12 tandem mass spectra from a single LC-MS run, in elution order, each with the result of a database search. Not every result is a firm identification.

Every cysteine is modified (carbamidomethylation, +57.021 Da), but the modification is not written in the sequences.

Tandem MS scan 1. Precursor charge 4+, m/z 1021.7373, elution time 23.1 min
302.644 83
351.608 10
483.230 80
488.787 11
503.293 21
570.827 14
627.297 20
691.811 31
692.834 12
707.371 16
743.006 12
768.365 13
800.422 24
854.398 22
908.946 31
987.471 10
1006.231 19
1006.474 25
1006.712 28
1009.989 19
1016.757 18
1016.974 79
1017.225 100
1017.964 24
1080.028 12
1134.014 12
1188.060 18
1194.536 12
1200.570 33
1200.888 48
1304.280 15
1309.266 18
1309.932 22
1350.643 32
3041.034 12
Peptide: RPNDVGEREAEEPVESEAAAEHHESGEAIRPAEVTQR at M+2 - 0.90
Calculated monoisotopic mass: 4080.9122 Da
Stretches of unproven order: P2-D4, V5-E7, R8-E11, P13-E15, S16-E17, A18-E21, H22-E24, S25-E27, A28-R30, P31-E33, V34-R37
Identified fragments: 503.293 -> y4; 800.422 -> y7; 570.827 -> y10^2; 707.371 -> y13^2; 908.946 -> y16^2; 1080.028 -> y20^2; 1188.060 -> y22^2; 1350.643 -> y25^2; 1200.570 -> y33^3; 1309.266 -> y36^3; 483.230 -> b4; 768.365 -> b7; 627.297 -> b11^2; 691.811 -> b12^2; 854.398 -> b15^2; 1016.974 -> precursor-17^4; 1017.225 -> precursor-17^4 M+1

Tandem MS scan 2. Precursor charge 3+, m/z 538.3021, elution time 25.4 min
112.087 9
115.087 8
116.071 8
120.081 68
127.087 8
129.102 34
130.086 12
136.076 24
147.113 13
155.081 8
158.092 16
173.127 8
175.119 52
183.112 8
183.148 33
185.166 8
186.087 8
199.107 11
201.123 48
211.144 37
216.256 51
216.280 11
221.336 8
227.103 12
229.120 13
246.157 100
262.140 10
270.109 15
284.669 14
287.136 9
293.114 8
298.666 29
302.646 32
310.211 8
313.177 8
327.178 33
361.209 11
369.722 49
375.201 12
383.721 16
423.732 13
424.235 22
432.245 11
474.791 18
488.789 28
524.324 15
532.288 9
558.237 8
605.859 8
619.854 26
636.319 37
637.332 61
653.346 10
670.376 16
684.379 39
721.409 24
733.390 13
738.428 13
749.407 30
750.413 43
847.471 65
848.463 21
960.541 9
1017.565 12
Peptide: GRRPEGIPLVYEAR - 0.99
Calculated monoisotopic mass: 1611.8845 Da
Termini: one end was not made by the enzyme
Stretches of unproven order: G1-E5, V10-Y11
Identified fragments: 175.119 -> y1; 246.157 -> y2; 375.201 -> y3; 637.332 -> y5; 750.413 -> y6; 847.471 -> y7; 424.235 -> y7^2; 960.541 -> y8; 1017.565 -> y9; 298.666 -> b5^2; 653.346 -> b6; 327.178 -> b6^2; 383.721 -> b7^2; 432.245 -> b8^2; 488.789 -> b9^2; 619.854 -> b11^2; 684.379 -> b12^2; 158.092 -> y1-17; 733.390 -> y6-17; 636.319 -> b6-17; 749.407 -> b7-17; 423.732 -> b8-17^2; 183.148 -> int IP-28; 199.107 -> int PE-28; 211.144 -> int IP; 227.103 -> int PE; 293.114 -> int YE; 310.211 -> int PLV; 112.087 -> immonium R-17; 136.076 -> immonium Y

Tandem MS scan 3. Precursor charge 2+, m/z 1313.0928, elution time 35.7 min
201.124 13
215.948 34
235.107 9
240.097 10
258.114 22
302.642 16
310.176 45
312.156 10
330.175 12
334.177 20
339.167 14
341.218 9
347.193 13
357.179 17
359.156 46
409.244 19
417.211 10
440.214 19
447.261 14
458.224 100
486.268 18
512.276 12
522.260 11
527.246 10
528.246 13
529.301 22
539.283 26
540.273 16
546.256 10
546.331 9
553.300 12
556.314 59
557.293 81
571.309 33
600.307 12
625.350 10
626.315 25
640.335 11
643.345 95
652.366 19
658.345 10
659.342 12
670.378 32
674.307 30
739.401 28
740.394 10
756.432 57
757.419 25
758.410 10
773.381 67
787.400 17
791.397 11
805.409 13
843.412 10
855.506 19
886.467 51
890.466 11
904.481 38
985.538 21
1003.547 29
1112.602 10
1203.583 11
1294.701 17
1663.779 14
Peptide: VMTSSPTPCPESFGTTTGWNPVDR at M+1 - 0.60
Identified fragments: 486.268 -> y4; 600.307 -> y5; 843.412 -> y7; 1203.583 -> y11; 1663.779 -> y15

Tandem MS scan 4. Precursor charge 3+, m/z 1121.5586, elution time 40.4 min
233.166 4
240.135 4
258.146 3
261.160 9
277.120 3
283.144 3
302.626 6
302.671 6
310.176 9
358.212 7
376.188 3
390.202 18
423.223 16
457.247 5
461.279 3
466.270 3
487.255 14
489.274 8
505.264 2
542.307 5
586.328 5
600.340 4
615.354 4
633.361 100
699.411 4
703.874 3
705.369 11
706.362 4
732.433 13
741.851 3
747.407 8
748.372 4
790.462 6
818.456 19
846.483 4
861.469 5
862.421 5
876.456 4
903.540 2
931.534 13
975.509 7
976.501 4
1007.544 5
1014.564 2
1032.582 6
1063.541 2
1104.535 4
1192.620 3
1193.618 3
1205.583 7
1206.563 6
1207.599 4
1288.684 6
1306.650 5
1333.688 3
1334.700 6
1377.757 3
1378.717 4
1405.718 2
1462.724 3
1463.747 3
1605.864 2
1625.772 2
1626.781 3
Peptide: RVTNAYILTCNVSLEYEKTEINSGFFYK at M+3 - 0.99
Calculated monoisotopic mass: 3358.6544 Da
Stretches of unproven order: R1-A5, S13-L14, S23-F25, Y27-K28
Identified fragments: 310.176 -> y2; 457.247 -> y3; 748.372 -> y6; 862.421 -> y7; 975.509 -> y8; 1104.535 -> y9; 1205.583 -> y10; 1333.688 -> y11; 1462.724 -> y12; 1625.772 -> y13; 542.307 -> b5; 705.369 -> b6; 818.456 -> b7; 931.534 -> b8; 466.270 -> b8^2; 1032.582 -> b9; 1192.620 -> b10; 1306.650 -> b11; 1405.718 -> b12; 1605.864 -> b14; 1206.563 -> y20-17^2; 1014.564 -> b9-18; 790.462 -> a7; 903.540 -> a8; 461.279 -> int AYIL; 1193.618 -> b10 M+1; 1334.700 -> y11 M+1; 1626.781 -> y13 M+1

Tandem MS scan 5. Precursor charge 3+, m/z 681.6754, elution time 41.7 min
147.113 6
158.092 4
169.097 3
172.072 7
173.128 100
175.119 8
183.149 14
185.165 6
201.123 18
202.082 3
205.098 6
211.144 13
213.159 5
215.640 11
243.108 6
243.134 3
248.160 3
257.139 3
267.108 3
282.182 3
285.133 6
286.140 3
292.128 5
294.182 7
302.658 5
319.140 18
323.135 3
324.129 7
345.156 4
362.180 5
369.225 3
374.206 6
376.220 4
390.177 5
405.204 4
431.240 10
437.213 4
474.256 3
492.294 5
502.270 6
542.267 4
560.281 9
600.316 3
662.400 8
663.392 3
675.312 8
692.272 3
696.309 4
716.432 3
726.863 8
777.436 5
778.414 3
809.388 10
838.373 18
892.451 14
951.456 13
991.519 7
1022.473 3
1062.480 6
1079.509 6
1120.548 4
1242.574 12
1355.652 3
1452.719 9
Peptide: SIFGNAPLYQIYDEHFK at M+1 - 0.98
Calculated monoisotopic mass: 2040.9945 Da
Stretches of unproven order: S1-I2, F3-A6
Identified fragments: 147.113 -> y1; 294.182 -> y2; 431.240 -> y3; 560.281 -> y4; 675.312 -> y5; 838.373 -> y6; 951.456 -> y7; 1079.509 -> y8; 1242.574 -> y9; 1355.652 -> y10; 1452.719 -> y11; 726.863 -> y11^2; 201.123 -> b2; 542.267 -> y4-18; 1062.480 -> y8-17; 173.128 -> a2; 169.097 -> int AP; 172.072 -> int GN; 183.149 -> int PL-28; 205.098 -> int FG; 211.144 -> int PL; 243.108 -> int GNA; 257.139 -> int HF-28; 267.108 -> int EH; 282.182 -> int APL; 285.133 -> int HF; 292.128 -> int YQ; 319.140 -> int FGN; 374.206 -> int PLY; 390.177 -> int FGNA; 778.414 -> int PLYQIY

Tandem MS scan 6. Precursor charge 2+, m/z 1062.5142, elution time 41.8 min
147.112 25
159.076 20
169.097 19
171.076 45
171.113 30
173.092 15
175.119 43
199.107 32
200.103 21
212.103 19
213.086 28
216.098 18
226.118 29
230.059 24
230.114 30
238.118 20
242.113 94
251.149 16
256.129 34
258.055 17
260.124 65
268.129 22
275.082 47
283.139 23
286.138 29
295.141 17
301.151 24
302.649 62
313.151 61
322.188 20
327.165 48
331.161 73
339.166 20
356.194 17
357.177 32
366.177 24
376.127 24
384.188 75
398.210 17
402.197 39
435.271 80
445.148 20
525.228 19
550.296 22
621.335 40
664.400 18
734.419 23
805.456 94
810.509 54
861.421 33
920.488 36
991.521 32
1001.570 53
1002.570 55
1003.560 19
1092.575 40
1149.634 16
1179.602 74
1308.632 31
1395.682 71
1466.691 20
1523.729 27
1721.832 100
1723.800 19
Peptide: TSAAAPTGASESTADALADIFR at M+1 - 0.99
Calculated monoisotopic mass: 2122.0178 Da
Stretches of unproven order: T1-A3, P6-T7, G8-A9
Identified fragments: 175.119 -> y1; 322.188 -> y2; 435.271 -> y3; 550.296 -> y4; 621.335 -> y5; 734.419 -> y6; 805.456 -> y7; 920.488 -> y8; 991.521 -> y9; 1092.575 -> y10; 1179.602 -> y11; 1308.632 -> y12; 1395.682 -> y13; 1523.729 -> y15; 1721.832 -> y17; 861.421 -> y17^2; 260.124 -> b3; 331.161 -> b4; 402.197 -> b5; 171.076 -> b2-18; 242.113 -> b3-18; 313.151 -> b4-18; 384.188 -> b5-18; 159.076 -> int SA; 169.097 -> int AP; 171.113 -> int PT-28; 173.092 -> int TA; 199.107 -> int PT; 212.103 -> int SAA-18; 216.098 -> int GAS; 230.114 -> int SAA; 238.118 -> int PTG-18; 256.129 -> int PTG; 301.151 -> int SAAA; 327.165 -> int APTG

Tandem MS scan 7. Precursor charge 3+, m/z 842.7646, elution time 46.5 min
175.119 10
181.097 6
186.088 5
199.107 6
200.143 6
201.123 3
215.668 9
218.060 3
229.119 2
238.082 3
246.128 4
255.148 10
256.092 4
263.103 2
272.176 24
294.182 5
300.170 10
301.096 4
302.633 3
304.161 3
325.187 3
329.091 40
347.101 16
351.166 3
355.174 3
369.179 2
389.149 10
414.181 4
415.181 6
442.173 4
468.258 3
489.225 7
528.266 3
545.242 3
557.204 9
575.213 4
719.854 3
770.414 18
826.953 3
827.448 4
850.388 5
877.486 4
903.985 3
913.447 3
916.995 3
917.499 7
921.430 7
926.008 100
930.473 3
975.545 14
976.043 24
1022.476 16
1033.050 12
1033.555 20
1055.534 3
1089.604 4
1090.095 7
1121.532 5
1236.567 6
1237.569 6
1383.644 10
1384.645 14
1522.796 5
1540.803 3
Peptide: EGCLDVPTIPAWLVQVTRPGCR at M+2 - 0.90
Calculated monoisotopic mass: 2523.2726 Da
Stretches of unproven order: E1-C3, P10-R18, P19-C21
Identified fragments: 175.119 -> y1; 489.225 -> y4; 770.414 -> y13^2; 826.953 -> y14^2; 877.486 -> y15^2; 926.008 -> y16^2; 975.545 -> y17^2; 1033.050 -> y18^2; 1089.604 -> y19^2; 347.101 -> b3; 575.213 -> b5; 1055.534 -> y9-17; 528.266 -> y9-17^2; 1522.796 -> y13-17; 916.995 -> y16-18^2; 917.499 -> y16-17^2; 329.091 -> b3-18; 442.173 -> b4-18; 557.204 -> b5-18; 181.097 -> int PT-18; 199.107 -> int PT; 201.123 -> int VT; 218.060 -> int GC; 229.119 -> int LD; 272.176 -> int WL-28; 300.170 -> int WL; 355.174 -> int PAW; 389.149 -> int CLD; 468.258 -> int IPAW; 827.448 -> y14^2 M+1; 976.043 -> y17^2 M+1; 1033.555 -> y18^2 M+1

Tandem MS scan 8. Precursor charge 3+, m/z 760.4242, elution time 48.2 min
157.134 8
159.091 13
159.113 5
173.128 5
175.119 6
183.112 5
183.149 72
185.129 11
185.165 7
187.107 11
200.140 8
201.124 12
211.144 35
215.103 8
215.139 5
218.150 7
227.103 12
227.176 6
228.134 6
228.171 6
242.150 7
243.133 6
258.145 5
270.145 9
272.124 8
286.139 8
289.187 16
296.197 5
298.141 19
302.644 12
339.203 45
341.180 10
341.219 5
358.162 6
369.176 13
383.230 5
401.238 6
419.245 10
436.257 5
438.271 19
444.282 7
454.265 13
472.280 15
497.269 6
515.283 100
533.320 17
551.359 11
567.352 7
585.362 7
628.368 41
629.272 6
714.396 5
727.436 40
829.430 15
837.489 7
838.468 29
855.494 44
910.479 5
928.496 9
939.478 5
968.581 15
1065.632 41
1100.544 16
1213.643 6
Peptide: LASSLLEDVGDIPIQVLPEAAK at M+1 - 0.99
Calculated monoisotopic mass: 2277.2468 Da
Stretches of unproven order: L1-A2, S3-L5, E7-D8, G10-D11, P18-E19, A21-K22
Identified fragments: 218.150 -> y2; 289.187 -> y3; 515.283 -> y5; 258.145 -> y5^2; 628.368 -> y6; 727.436 -> y7; 855.494 -> y8; 968.581 -> y9; 1065.632 -> y10; 533.320 -> y10^2; 185.129 -> b2; 472.280 -> b5; 585.362 -> b6; 829.430 -> b8; 928.496 -> b9; 1100.544 -> b11; 1213.643 -> b12; 200.140 -> y2-18; 201.124 -> y2-17; 497.269 -> y5-18; 837.489 -> y8-18; 838.468 -> y8-17; 419.245 -> y8-18^2; 341.180 -> b4-18; 454.265 -> b5-18; 567.352 -> b6-18; 157.134 -> a2; 444.282 -> a5; 183.149 -> int IP-28; 187.107 -> int DV-28; 211.144 -> int IP; 215.103 -> int DV; 215.139 -> int LE-28; 227.103 -> int PE; 227.176 -> int LL; 228.134 -> int QV; 242.150 -> int IQ; 243.133 -> int LE; 272.124 -> int DVG; 286.139 -> int GDI; 298.141 -> int PEA; 339.203 -> int PIQ; 341.219 -> int IQV; 358.162 -> int LED; 369.176 -> int PEAA; 401.238 -> int SSLL; 438.271 -> int PIQV; 551.359 -> int PIQVL

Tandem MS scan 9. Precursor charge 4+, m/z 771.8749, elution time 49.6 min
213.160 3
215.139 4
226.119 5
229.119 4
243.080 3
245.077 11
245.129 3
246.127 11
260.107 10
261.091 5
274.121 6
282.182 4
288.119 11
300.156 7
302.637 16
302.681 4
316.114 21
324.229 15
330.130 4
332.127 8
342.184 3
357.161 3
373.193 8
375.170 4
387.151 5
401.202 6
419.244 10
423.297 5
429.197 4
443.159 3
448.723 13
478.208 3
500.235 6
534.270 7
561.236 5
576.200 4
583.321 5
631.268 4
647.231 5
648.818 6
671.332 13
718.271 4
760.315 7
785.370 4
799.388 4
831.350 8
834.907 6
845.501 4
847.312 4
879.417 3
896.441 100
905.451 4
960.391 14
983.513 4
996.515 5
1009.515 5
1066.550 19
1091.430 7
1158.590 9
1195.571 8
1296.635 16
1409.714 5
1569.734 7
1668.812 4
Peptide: AIDEAMEAEMPLIVCITEGIPQHDMIR at M+2 - 0.99
Calculated monoisotopic mass: 3081.4643 Da
Stretches of unproven order: A1-D3, P11-I13, M25-R27
Identified fragments: 419.244 -> y3; 534.270 -> y4; 671.332 -> y5; 799.388 -> y6; 896.441 -> y7; 448.723 -> y7^2; 1009.515 -> y8; 1066.550 -> y9; 1195.571 -> y10; 1296.635 -> y11; 648.818 -> y11^2; 1409.714 -> y12; 1569.734 -> y13; 785.370 -> y13^2; 1668.812 -> y14; 834.907 -> y14^2; 996.515 -> y17^2; 300.156 -> b3; 429.197 -> b4; 500.235 -> b5; 631.268 -> b6; 760.315 -> b7; 831.350 -> b8; 960.391 -> b9; 1091.430 -> b10; 879.417 -> y7-17; 401.202 -> a4; 213.160 -> int IV; 215.139 -> int IT; 226.119 -> int PQ; 229.119 -> int ID; 243.080 -> int ME-18; 245.077 -> int DE; 245.129 -> int MI; 246.127 -> int CI-28; 260.107 -> int VC; 261.091 -> int ME; 274.121 -> int CI; 288.119 -> int TEG; 316.114 -> int DEA; 324.229 -> int PLI; 330.130 -> int EAE; 332.127 -> int EAM; 342.184 -> int MPL; 375.170 -> int CIT; 423.297 -> int PLIV; 583.321 -> int PLIVC

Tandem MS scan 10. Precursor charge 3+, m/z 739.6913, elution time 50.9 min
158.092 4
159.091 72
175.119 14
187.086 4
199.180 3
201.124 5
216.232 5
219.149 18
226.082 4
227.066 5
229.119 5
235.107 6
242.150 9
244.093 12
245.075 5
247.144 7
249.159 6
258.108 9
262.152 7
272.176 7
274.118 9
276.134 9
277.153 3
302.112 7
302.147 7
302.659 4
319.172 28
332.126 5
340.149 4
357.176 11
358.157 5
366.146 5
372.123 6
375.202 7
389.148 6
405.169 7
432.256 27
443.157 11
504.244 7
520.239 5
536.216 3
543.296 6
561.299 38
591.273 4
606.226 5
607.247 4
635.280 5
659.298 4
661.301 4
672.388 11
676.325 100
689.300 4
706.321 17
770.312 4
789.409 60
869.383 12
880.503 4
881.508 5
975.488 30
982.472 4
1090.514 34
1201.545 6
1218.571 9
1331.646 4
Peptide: VFQEM(ox)AYLQDWIDEIGSR at M+1 - 0.90
Calculated monoisotopic mass: 2215.0256 Da
Stretches of unproven order: M5-Y7
Identified fragments: 175.119 -> y1; 262.152 -> y2; 319.172 -> y3; 432.256 -> y4; 561.299 -> y5; 676.325 -> y6; 789.409 -> y7; 975.488 -> y8; 1090.514 -> y9; 1218.571 -> y10; 1331.646 -> y11; 706.321 -> y17^3; 247.144 -> b2; 375.202 -> b3; 504.244 -> b4; 158.092 -> y1-17; 302.147 -> y3-17; 659.298 -> y6-17; 1201.545 -> y10-17; 219.149 -> a2; 201.124 -> int ID-28; 227.066 -> int DE-18; 229.119 -> int ID; 235.107 -> int AY; 242.150 -> int LQ; 244.093 -> int QD; 245.075 -> int DE; 249.159 -> int YL-28; 258.108 -> int QE; 274.118 -> int DW-28; 276.134 -> int FQ; 277.153 -> int YL; 302.112 -> int DW; 340.149 -> int IDE-18; 357.176 -> int LQD; 358.157 -> int IDE; 520.239 -> int YLQD; 159.091 -> immonium W

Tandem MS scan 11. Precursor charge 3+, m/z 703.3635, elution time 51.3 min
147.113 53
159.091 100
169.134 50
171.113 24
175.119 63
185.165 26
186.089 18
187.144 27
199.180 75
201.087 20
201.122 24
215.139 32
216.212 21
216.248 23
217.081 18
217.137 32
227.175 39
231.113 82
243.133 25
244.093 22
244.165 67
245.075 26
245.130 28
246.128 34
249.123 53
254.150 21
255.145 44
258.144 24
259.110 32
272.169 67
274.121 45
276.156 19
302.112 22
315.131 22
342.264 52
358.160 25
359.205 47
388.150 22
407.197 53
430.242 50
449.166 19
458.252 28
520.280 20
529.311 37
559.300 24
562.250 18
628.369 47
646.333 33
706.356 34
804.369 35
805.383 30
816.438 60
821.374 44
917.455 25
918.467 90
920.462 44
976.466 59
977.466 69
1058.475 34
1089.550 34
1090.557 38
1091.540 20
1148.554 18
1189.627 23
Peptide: LLEDFDAIVLCLGSTWPR at M+3 - 0.99
Calculated monoisotopic mass: 2104.0663 Da
Stretches of unproven order: E3-A7, L12-G13
Identified fragments: 175.119 -> y1; 272.169 -> y2; 458.252 -> y3; 559.300 -> y4; 646.333 -> y5; 816.438 -> y7; 976.466 -> y8; 1089.550 -> y9; 227.175 -> b2; 804.369 -> b7; 917.455 -> b8; 255.145 -> y2-17; 199.180 -> a2; 258.144 -> int LGS; 358.160 -> int LED; 449.166 -> int DFDA; 159.091 -> immonium W; 977.466 -> y8 M+1; 1090.557 -> y9 M+1

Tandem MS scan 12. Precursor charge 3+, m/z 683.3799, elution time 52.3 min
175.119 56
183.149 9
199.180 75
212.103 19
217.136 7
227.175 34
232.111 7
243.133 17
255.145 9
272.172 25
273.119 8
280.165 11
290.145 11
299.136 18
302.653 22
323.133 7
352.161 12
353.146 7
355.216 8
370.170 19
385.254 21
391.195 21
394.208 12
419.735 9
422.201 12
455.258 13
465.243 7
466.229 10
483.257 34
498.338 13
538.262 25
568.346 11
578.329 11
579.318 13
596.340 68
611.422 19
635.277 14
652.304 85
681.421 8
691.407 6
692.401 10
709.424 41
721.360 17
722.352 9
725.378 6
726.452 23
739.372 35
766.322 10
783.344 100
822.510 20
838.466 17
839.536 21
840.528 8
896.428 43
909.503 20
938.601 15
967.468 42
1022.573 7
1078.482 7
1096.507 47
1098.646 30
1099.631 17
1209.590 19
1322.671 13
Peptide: QPGGVSVNPLCVLDLLLPR at M+1 - 0.65 / QPGGVSVN(deam)PLCVLDLLLPR - 0.15 / Q(deam)PGGVSVNPLCVLDLLLPR - 0.10
Deamidation and a 13C precursor both add about 1 Da.
Identified fragments for the first candidate: 175.119 -> y1; 272.172 -> y2; 385.254 -> y3; 498.338 -> y4; 611.422 -> y5; 726.452 -> y6; 839.536 -> y7; 938.601 -> y8; 1098.646 -> y9; 739.372 -> b8; 709.424 -> y6-17; 355.216 -> y6-17^2; 822.510 -> y7-17; 323.133 -> b4-17; 422.201 -> b5-17; 721.360 -> b8-18; 722.352 -> b8-17; 255.145 -> a3; 212.103 -> int PGG

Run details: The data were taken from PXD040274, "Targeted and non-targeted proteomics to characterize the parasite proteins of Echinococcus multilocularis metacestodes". Biological source: Echinococcus multilocularis. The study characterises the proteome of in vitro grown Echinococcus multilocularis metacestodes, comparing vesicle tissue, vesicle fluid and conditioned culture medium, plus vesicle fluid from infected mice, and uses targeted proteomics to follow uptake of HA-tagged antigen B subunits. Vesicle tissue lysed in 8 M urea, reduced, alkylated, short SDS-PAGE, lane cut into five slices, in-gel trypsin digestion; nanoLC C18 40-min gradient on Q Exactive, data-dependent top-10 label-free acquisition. Conditions of this sample: material: metacestode vesicle tissue; method: nanoLC C18, Q Exactive, data-dependent label-free. The proteins were cleaved with trypsin. The experiment used HCD for fragmentation.